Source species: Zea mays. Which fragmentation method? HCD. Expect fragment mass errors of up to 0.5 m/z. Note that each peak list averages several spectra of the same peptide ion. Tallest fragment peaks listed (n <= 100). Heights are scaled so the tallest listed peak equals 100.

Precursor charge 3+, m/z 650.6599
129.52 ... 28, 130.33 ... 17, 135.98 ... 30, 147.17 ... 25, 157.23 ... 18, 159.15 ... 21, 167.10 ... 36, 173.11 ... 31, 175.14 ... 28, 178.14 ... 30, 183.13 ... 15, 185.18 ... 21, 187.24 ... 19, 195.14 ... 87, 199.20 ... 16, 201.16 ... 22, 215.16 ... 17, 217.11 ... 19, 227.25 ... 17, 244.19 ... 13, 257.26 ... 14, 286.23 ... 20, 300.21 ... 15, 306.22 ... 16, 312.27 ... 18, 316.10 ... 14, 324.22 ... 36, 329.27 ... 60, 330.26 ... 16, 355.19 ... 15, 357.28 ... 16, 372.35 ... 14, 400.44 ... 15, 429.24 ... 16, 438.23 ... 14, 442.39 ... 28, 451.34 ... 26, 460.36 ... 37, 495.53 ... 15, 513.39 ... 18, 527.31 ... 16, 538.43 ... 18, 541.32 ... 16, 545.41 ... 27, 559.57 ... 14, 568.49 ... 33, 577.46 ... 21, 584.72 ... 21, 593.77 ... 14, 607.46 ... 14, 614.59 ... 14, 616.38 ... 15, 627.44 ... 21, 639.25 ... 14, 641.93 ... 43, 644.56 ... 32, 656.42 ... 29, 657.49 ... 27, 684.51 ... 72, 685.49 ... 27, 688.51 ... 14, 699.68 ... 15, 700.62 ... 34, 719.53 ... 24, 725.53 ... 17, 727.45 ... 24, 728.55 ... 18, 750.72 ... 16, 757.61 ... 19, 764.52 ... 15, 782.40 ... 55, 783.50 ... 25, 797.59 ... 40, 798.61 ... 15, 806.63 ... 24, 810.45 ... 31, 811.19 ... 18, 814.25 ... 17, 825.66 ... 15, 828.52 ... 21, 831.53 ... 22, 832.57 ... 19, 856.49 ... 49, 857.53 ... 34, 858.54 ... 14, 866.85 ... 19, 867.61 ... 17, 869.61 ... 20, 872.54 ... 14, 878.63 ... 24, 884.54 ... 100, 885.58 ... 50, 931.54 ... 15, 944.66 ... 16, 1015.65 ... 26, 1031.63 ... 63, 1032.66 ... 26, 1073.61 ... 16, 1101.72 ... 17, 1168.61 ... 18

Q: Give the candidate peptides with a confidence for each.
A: GHEVDIMHFSIGNAIPGR (prob. 99%)

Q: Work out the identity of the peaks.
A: y1 at 175.14 | y3 at 329.27 | y4 at 442.39 | y5 at 513.39 | y5(2+) at 257.26 | y6 at 627.44 | y7 at 684.51 | y8 at 797.59 | y9 at 884.54 | y10 at 1031.63 | y11 at 1168.61 | y14(2+) at 764.52 | y15(2+) at 814.25 | y16(2+) at 878.63 | b2 at 195.14 | b3 at 324.22 | b7 at 782.40 | b8(2+) at 460.36 | b10(2+) at 577.46 | b13(2+) at 719.53 | y2-17 at 215.16 | y3-17 at 312.27 | b3-18 at 306.22 | b10-18(2+) at 568.49 | a2 at 167.10 | y7 isotope at 685.49 | b7 isotope at 783.50 | y8 isotope at 798.61 | y9 isotope at 885.58 | y10 isotope at 1032.66